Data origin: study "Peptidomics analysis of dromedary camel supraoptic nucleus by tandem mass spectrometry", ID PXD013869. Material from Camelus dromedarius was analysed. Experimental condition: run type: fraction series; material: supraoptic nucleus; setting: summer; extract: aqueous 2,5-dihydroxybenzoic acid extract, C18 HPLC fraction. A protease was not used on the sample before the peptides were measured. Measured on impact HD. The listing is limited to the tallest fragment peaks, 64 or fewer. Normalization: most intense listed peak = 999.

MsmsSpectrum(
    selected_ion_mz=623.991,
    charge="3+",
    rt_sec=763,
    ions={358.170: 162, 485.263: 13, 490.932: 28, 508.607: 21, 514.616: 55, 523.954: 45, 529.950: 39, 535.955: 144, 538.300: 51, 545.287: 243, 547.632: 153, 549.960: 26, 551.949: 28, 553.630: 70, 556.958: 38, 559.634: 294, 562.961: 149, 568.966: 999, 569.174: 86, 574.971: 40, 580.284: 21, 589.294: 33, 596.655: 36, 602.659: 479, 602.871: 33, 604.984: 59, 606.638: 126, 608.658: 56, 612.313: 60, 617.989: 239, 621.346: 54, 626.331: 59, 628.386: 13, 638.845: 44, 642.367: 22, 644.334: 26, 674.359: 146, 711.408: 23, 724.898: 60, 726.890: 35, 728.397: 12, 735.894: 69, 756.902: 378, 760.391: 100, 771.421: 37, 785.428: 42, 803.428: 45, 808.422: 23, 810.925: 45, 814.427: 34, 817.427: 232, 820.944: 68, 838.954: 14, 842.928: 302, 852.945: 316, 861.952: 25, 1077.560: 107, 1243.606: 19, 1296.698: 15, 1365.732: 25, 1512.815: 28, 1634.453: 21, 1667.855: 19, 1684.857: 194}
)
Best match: GKGDPKKPRGKM(ox)SSYAF (98%)
Chemical formula: C82H132N24O24S
Explained intensity: 42%
Precursor neutral mass: 1868.951 Da
What each peak is: {"b4": 358.170, "y10++": 580.284, "prec-CH4SO+++": 602.659, "y16+++": 604.984, "prec-H2O+++": 617.989, "y11++": 644.334, "b7": 711.408, "b14-H2O++": 726.890, "b14++": 735.894, "y13++": 756.902, "b15-H2O++": 808.422, "y15-CH4SO++": 810.925, "y14++": 814.427, "b15++": 817.427, "y15++": 842.928, "b16++": 852.945, "b12": 1296.698, "b13-H2O": 1365.732, "y13": 1512.815, "y15": 1684.857}